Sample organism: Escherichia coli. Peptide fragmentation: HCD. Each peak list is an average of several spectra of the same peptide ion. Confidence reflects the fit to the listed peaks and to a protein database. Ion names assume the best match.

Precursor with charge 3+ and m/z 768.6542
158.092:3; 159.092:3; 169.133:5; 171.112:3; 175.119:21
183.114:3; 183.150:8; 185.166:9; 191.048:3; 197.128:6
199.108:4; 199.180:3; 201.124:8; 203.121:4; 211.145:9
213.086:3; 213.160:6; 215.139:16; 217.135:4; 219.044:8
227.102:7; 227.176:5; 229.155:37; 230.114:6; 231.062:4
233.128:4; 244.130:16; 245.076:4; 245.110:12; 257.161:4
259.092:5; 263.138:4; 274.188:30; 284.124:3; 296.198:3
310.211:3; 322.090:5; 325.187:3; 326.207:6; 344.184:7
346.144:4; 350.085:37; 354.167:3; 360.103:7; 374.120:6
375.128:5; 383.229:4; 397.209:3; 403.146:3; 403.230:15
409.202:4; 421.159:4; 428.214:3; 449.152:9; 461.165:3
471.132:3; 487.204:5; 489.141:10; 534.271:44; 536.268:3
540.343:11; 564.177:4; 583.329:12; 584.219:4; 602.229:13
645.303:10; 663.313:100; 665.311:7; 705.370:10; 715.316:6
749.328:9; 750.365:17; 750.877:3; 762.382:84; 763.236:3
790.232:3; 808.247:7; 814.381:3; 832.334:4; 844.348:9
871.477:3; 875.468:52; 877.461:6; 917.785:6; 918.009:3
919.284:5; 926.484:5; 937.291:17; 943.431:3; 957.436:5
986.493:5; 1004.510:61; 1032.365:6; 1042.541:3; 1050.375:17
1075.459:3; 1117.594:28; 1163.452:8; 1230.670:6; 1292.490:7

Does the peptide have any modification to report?
Yes. The peptide carries the following: carbamidomethylation on C1 and phosphorylation on D5.

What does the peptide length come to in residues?
A total of 18 residues.

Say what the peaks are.
175.119 → y1
274.188 → y2
403.230 → y3
534.271 → y4
663.313 → y5
762.382 → y6
875.468 → y7
1004.510 → y8
1117.594 → y9
1230.670 → y10
715.316 → y17^3+
158.092 → y1-17
257.161 → y2-17
645.303 → y5-18
986.493 → y8-18
185.166 → internal LV-28
199.180 → internal LL-28
213.160 → internal LV
227.176 → internal LL
245.076 → internal DE
259.092 → internal EE
346.144 → internal DMV
374.120 → internal DEE
487.204 → internal DEEL

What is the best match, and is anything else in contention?
  C(cam)DMVD(ph)DEELLELVEMEVR	0.99